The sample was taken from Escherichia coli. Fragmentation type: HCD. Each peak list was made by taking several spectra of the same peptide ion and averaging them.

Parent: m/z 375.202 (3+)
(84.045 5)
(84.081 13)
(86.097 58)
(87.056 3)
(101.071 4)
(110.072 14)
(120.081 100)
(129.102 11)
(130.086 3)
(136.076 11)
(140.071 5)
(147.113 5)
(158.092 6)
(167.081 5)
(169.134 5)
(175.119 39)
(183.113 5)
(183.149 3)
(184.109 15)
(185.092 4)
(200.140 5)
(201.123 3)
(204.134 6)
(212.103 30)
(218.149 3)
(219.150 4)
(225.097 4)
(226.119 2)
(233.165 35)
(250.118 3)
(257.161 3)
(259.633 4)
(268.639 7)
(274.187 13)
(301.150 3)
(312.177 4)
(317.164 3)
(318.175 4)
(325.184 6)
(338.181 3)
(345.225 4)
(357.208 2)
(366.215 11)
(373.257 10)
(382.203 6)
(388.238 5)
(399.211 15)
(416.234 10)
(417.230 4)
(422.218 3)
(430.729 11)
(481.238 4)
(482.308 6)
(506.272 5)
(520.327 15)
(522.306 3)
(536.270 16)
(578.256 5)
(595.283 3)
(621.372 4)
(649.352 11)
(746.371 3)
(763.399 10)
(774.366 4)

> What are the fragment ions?
84.081 = immonium K-NH3 | 86.097 = immonium L/I | 87.056 = immonium N | 129.102 = y1-H2O | 130.086 = y1-NH3 | 136.076 = immonium Y | 147.113 = y1 | 204.134 = y2 | 301.150 = y3-NH3 | 317.164 = b3 | 318.175 = y3 | 388.238 = a4 | 399.211 = b4-NH3 | 416.234 = b4 | 417.230 = b4 iso1 | 481.238 = y4 | 578.256 = y5-NH3 | 595.283 = y5

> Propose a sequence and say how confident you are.
KGMVLNYNGK (prob. 99%)

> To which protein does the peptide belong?
Elongation factor P-like protein (yeiP, P0A6N8), residues 9 to 18.

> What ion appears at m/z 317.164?
m/z 317.164 is b3: the first 3 residues (KGM), charge 1+.